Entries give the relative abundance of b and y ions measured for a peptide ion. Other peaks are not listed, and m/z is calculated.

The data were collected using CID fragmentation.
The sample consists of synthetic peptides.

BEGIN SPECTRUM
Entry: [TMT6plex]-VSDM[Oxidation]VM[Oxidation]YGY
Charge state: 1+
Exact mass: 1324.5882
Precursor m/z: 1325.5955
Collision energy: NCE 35
mass | Int. | label
416.271 | 60 | b2
531.298 | 999 | b3
549.201 | 20 | y4
648.270 | 10 | y5
678.333 | 220 | b4
777.401 | 480 | b5
795.305 | 20 | y6
924.437 | 340 | b6
997.364 | 70 | y8
1087.500 | 669 | b7
1144.522 | 400 | b8
END SPECTRUM

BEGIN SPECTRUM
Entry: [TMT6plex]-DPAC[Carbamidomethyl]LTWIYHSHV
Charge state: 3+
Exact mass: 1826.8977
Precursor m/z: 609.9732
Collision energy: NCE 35
mass | Int. | label
255.145 | 95 | y2
321.653 | 32 | y5(2+)
342.177 | 111 | y3
345.197 | 381 | b1
378.195 | 63 | y6(2+)
442.250 | 48 | b2
471.235 | 174 | y7(2+)
479.236 | 238 | y4
513.287 | 365 | b3
521.759 | 698 | y8(2+)
578.301 | 999 | y9(2+)
642.299 | 967 | y5
658.316 | 79 | y10(2+)
673.318 | 666 | b4
693.835 | 16 | y11(2+)
742.361 | 238 | y12(2+)
743.871 | 238 | b10(2+)
755.383 | 761 | y6
786.402 | 508 | b5
787.387 | 555 | b11(2+)
855.917 | 111 | b12(2+)
887.449 | 428 | b6
941.463 | 460 | y7
1042.510 | 301 | y8
1073.529 | 174 | b7
1155.595 | 16 | y9
1186.613 | 16 | b8
1349.676 | 32 | b9
END SPECTRUM

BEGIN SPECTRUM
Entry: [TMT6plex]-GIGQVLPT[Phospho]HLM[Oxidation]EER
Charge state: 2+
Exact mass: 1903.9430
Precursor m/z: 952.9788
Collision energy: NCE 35
mass | Int. | label
287.192 | 20 | b1
304.162 | 50 | y2
400.276 | 80 | b2
433.204 | 50 | y3
457.297 | 70 | b3
506.202 | 20 | y7(2+)
554.728 | 10 | y8(2+)
580.240 | 70 | y4
585.356 | 210 | b4
606.821 | 20 | b9(2+)
611.270 | 30 | y9(2+)
660.805 | 40 | y10(2+)
663.363 | 20 | b10(2+)
684.424 | 370 | b5
693.324 | 110 | y5
724.834 | 30 | y11(2+)
736.880 | 30 | b11(2+)
753.345 | 30 | y12(2+)
797.508 | 999 | b6
801.402 | 30 | b12(2+)
809.887 | 50 | y13(2+)
830.383 | 529 | y6
894.561 | 779 | b7
1011.397 | 180 | y7
1075.575 | 30 | b8
1108.449 | 320 | y8
1212.634 | 40 | b9
1221.533 | 100 | y9
1320.602 | 50 | y10
1325.718 | 50 | b10
1448.660 | 10 | y11
1472.753 | 30 | b11
1505.682 | 60 | y12
1601.796 | 40 | b12
1618.766 | 10 | y13
1730.839 | 70 | b13
END SPECTRUM

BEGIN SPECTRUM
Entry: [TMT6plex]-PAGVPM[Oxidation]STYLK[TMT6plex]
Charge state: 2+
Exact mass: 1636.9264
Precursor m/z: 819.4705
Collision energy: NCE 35
mass | Int. | label
376.276 | 200 | y1
398.260 | 80 | b2
455.282 | 320 | b3
489.360 | 90 | y2
542.799 | 100 | y7(2+)
554.350 | 999 | b4
651.403 | 20 | b5
652.423 | 90 | y3
753.471 | 40 | y4
798.438 | 100 | b6
840.503 | 50 | y5
885.470 | 20 | b7
986.518 | 60 | b8
987.538 | 40 | y6
1084.591 | 689 | y7
1149.581 | 30 | b9
1183.659 | 30 | y8
1240.681 | 80 | y9
1262.665 | 120 | b10
1311.718 | 20 | y10
END SPECTRUM

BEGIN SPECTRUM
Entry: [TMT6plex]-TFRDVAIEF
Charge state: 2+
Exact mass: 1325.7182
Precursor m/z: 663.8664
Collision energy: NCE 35
mass | Int. | label
331.218 | 20 | b1
375.211 | 280 | b4(2+)
424.745 | 50 | b5(2+)
460.264 | 190 | b6(2+)
478.286 | 20 | b2
498.761 | 10 | y8(2+)
516.806 | 310 | b7(2+)
578.318 | 20 | y5
581.327 | 999 | b8(2+)
634.387 | 10 | b3
749.414 | 80 | b4
848.483 | 20 | b5
849.446 | 20 | y7
919.520 | 100 | b6
996.515 | 30 | y8
1032.604 | 140 | b7
1161.646 | 40 | b8
END SPECTRUM

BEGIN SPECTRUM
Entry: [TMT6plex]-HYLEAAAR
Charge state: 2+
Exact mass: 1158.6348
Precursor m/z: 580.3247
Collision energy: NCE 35
mass | Int. | label
175.119 | 190 | y1
246.156 | 50 | y2
315.682 | 20 | y6(2+)
317.193 | 40 | y3
367.229 | 569 | b1
386.713 | 170 | b4(2+)
388.230 | 999 | y4
397.214 | 10 | y7(2+)
422.232 | 869 | b5(2+)
457.750 | 340 | b6(2+)
493.269 | 80 | b7(2+)
517.273 | 160 | y5
530.292 | 410 | b2
630.357 | 300 | y6
643.377 | 190 | b3
772.419 | 939 | b4
793.420 | 929 | y7
843.456 | 230 | b5
914.493 | 370 | b6
985.530 | 410 | b7
END SPECTRUM

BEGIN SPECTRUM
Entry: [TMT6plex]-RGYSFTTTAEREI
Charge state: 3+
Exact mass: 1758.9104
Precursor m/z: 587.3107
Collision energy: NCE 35
mass | Int. | label
303.682 | 77 | b3(2+)
347.198 | 154 | b4(2+)
417.246 | 384 | y3
420.732 | 231 | b5(2+)
471.256 | 538 | b6(2+)
521.780 | 461 | b7(2+)
534.272 | 231 | y9(2+)
546.288 | 461 | y4
572.303 | 999 | b8(2+)
577.788 | 231 | y10(2+)
607.822 | 538 | b9(2+)
617.325 | 692 | y5
672.343 | 922 | b10(2+)
718.373 | 845 | y6
819.421 | 692 | y7
840.457 | 154 | b5
920.468 | 307 | y8
END SPECTRUM